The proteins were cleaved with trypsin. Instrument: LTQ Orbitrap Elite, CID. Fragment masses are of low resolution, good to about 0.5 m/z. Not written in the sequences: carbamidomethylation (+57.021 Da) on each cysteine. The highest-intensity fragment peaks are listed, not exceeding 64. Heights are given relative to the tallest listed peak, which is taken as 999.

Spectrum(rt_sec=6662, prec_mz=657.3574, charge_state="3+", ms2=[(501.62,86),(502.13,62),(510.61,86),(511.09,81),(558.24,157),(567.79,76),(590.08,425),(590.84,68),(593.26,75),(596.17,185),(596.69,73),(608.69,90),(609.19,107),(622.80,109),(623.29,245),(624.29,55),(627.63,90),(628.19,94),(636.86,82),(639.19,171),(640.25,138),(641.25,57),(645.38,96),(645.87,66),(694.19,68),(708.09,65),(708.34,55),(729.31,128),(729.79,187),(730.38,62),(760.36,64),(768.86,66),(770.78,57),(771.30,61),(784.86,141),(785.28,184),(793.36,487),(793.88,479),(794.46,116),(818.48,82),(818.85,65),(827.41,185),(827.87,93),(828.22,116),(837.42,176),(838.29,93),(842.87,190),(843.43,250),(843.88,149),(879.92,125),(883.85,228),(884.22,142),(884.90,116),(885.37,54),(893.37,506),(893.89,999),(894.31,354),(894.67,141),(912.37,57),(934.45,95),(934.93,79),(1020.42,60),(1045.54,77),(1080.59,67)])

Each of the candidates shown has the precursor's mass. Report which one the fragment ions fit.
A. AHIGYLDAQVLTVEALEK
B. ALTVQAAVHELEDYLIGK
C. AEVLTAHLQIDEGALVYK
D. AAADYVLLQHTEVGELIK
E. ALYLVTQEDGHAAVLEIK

B (ALTVQAAVHELEDYLIGK). Matched b and y ions stand at 4 for A, 16 for B, 6 for C, 3 for D and 4 for E.

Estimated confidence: confident
Assignments:
b10++ 511.09
y5+ 593.26
y10++ 609.19
y6+ 708.34
y13++ 729.31
y14++ 793.36
b15++ 827.41
y7+ 837.42
y7+ iso1 838.29
y15++ 843.43
b16++ 884.22
y16++ 893.89
b10+ 1020.42